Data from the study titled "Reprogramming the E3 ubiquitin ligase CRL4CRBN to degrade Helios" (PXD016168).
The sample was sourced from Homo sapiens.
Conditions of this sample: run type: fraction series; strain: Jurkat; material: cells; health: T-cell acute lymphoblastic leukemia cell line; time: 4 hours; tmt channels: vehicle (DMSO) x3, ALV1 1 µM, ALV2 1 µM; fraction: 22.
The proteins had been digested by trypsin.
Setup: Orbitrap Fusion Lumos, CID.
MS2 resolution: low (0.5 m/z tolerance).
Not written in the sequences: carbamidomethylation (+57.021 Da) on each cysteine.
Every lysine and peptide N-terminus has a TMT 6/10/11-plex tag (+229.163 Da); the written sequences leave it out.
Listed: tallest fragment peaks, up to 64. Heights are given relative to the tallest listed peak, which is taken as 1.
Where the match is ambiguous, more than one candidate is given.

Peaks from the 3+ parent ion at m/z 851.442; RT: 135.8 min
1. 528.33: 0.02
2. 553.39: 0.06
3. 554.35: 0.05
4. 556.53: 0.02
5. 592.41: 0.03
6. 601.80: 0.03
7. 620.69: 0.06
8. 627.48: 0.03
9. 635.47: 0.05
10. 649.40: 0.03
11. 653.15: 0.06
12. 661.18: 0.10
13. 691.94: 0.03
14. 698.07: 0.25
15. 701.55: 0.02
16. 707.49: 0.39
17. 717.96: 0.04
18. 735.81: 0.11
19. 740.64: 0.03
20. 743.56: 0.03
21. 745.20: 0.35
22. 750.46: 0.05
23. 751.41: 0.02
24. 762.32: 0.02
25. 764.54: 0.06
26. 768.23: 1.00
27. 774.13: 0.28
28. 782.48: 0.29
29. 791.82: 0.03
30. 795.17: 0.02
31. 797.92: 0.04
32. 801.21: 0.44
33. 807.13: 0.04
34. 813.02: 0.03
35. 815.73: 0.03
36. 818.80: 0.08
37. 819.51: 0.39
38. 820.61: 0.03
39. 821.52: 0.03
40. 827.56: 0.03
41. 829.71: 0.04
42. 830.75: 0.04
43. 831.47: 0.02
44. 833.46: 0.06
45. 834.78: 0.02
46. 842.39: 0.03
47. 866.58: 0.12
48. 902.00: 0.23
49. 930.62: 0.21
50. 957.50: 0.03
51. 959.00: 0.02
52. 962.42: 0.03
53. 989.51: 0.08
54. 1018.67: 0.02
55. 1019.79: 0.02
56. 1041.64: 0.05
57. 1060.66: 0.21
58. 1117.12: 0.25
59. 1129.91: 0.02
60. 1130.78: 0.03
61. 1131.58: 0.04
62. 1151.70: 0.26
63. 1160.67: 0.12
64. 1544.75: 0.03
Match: RLEWLQQHGGEPAAGPYLSVD - almost certain, 99%
Modifications: only the fixed ones | Formula: C112[13C]4H175N30[15N]O34 | Calculated mass: 2551.3022 Da | Bonds covered: 11 of 20 | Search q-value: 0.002 | From protein: Deoxyhypusine hydroxylase (DOHH, Q9BU89) | Position in protein: 128-148 | Measured neutral mass: 2551.304 Da
Annotation:
1. 528.33: 0.02 "b6++"
2. 553.39: 0.06 "?"
3. 554.35: 0.05 "?"
4. 556.53: 0.02 "?"
5. 592.41: 0.03 "b7++"
6. 601.80: 0.03 "?"
7. 620.69: 0.06 "?"
8. 627.48: 0.03 "?"
9. 635.47: 0.05 "?"
10. 649.40: 0.03 "?"
11. 653.15: 0.06 "?"
12. 661.18: 0.10 "b8++"
13. 691.94: 0.03 "?"
14. 698.07: 0.25 "?"
15. 701.55: 0.02 "?"
16. 707.49: 0.39 "b17+++"
17. 717.96: 0.04 "b10++"
18. 735.81: 0.11 "?"
19. 740.64: 0.03 "?"
20. 743.56: 0.03 "?"
21. 745.20: 0.35 "b18+++"
22. 750.46: 0.05 "y7+"
23. 751.41: 0.02 "y7+ isotope"
24. 762.32: 0.02 "?"
25. 764.54: 0.06 "?"
26. 768.23: 1.00 "b19-H2O+++"
27. 774.13: 0.28 "?"
28. 782.48: 0.29 "b11++"
29. 791.82: 0.03 "?"
30. 795.17: 0.02 "?"
31. 797.92: 0.04 "?"
32. 801.21: 0.44 "?"
33. 807.13: 0.04 "?"
34. 813.02: 0.03 "?"
35. 815.73: 0.03 "?"
36. 818.80: 0.08 "?"
37. 819.51: 0.39 "?"
38. 820.61: 0.03 "?"
39. 821.52: 0.03 "?"
40. 827.56: 0.03 "?"
41. 829.71: 0.04 "?"
42. 830.75: 0.04 "?"
43. 831.47: 0.02 "?"
44. 833.46: 0.06 "?"
45. 834.78: 0.02 "?"
46. 842.39: 0.03 "?"
47. 866.58: 0.12 "b13++"
48. 902.00: 0.23 "b14++"
49. 930.62: 0.21 "b15++"
50. 957.50: 0.03 "?"
51. 959.00: 0.02 "?"
52. 962.42: 0.03 "?"
53. 989.51: 0.08 "y10+"
54. 1018.67: 0.02 "?"
55. 1019.79: 0.02 "?"
56. 1041.64: 0.05 "?"
57. 1060.66: 0.21 "b17++"
58. 1117.12: 0.25 "b18++"
59. 1129.91: 0.02 "?"
60. 1130.78: 0.03 "?"
61. 1131.58: 0.04 "?"
62. 1151.70: 0.26 "b19-H2O++"
63. 1160.67: 0.12 "b19++"
64. 1544.75: 0.03 "?"